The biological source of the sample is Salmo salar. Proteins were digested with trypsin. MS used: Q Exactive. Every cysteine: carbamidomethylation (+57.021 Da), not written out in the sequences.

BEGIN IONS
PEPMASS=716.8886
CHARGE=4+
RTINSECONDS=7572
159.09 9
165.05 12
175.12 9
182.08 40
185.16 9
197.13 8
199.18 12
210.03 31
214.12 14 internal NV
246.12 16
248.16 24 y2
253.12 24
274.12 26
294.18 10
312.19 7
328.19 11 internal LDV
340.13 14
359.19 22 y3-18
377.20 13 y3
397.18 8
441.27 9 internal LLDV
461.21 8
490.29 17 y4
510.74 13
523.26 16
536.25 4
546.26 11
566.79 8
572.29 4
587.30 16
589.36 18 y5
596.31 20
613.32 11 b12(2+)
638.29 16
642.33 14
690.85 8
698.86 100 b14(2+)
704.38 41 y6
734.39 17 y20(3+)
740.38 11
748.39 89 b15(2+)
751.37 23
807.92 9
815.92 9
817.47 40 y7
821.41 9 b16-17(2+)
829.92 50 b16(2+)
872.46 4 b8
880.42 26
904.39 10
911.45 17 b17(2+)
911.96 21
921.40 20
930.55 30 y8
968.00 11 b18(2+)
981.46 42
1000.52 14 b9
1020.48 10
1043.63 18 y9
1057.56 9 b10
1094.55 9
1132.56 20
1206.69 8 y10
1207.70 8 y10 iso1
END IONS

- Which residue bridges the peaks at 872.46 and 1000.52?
  The spacing of 128.06 matches glutamine (Q), whose residue mass is 128.06.

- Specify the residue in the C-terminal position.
  K (lysine).

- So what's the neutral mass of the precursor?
  Multiplying (m/z − 1.00728) by 4 gives a neutral mass of 2863.525 Da.

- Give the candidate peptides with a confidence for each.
  ISNVHLHAQGPAGNVYYLLLDVLETK - 99%

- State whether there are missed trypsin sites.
  Count: 0.

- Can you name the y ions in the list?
  y2, y3, y4, y5, y6, y7, y8, y9, y10 and y20.

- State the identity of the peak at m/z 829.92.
  m/z 829.92 is assigned as b16(2+), that is, the first 16 residues (ISNVHLHAQGPAGNVY), charge 2+.

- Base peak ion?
  It is b14(2+) at m/z 698.86: the first 14 residues (ISNVHLHAQGPAGN), charge 2+.